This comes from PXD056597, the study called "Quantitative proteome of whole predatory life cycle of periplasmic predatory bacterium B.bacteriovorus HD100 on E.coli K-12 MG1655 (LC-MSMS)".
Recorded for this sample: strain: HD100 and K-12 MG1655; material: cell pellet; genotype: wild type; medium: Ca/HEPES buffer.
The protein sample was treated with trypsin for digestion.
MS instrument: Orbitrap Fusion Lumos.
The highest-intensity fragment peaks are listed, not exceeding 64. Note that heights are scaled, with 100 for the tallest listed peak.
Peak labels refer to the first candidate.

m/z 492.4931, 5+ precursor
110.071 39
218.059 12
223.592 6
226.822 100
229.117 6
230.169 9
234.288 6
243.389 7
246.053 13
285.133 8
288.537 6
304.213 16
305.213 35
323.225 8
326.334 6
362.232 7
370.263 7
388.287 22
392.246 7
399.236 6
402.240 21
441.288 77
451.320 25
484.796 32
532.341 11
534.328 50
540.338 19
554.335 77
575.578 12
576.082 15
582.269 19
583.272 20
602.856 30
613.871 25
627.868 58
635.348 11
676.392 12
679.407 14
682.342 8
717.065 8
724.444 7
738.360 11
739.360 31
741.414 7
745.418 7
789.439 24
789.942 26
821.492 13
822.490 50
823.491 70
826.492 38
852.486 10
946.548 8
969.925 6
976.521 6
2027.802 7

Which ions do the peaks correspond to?
immonium H: 110.071
internal FH: 285.133
y2++: 304.213
intact tag: 305.213
b1+: 392.246
y7+++: 402.240
b3++: 441.288
y1+: 451.320
y5++: 484.796
y6++: 534.328
b5++: 554.335
y7++: 602.856
b6++: 627.868
y8++: 676.392
y10++: 789.439
y10++ isotope: 789.942
y4-NH3+: 852.486

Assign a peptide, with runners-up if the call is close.
(+304.21)-SGK(+304.21)PEFHVVFDRK(+304.21) (0.99)